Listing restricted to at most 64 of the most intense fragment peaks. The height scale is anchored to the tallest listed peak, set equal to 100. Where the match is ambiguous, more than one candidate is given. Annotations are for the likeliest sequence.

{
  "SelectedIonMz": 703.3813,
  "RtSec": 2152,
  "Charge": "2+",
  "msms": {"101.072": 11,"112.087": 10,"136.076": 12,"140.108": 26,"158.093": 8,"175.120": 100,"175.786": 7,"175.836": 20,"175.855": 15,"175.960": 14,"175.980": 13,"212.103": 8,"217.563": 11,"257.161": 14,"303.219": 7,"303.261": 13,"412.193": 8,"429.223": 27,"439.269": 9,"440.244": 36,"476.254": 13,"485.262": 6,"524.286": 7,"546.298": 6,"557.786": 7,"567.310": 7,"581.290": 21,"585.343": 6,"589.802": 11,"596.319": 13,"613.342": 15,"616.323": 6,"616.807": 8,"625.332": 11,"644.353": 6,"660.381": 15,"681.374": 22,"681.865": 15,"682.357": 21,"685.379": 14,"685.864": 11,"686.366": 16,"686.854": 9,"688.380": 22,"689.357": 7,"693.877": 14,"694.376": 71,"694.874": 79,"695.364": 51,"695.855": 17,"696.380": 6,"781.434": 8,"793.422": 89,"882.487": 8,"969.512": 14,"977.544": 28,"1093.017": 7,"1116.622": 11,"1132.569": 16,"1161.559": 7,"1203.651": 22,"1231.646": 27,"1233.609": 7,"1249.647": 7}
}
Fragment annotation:
y1 +R	175.120
y4 +SYV	524.286
y5 +T	625.332
y7 +PA	793.422
y8 +K(+56.03)	977.544
b4	429.223
b5 +K(+56.03)	613.342
b7 +PA	781.434
b8 +T	882.487
b9 +S	969.512
b9++	485.262
b10 +Y	1132.569
b11 +V	1231.646
b11++	616.323
y1-NH3	158.093
y2-NH3	257.161
y9-NH3	1116.622
b4-NH3	412.193
b5-NH3	596.319
b9-H2O++	476.254
b10-H2O++	557.786
a11	1203.651
parent-H2O++	694.376
parent-NH3++	694.874
imm Q	101.072
imm R-NH3	112.087
imm Y	136.076
Candidates, best first:
- SGQRK(+56.03)PATSYVR	probable
Chemical formula: C60H100N20O19 | Monoisotopic mass: 1404.7474 Da | Backbone bonds with an ion: 7 of 11 | Precursor neutral mass: 1404.748 Da

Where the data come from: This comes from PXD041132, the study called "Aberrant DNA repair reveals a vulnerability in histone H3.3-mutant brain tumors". Organism(s): Homo sapiens. Cleavage enzyme: trypsin. Peptides were fragmented with HCD and the spectra were recorded on Q Exactive HF.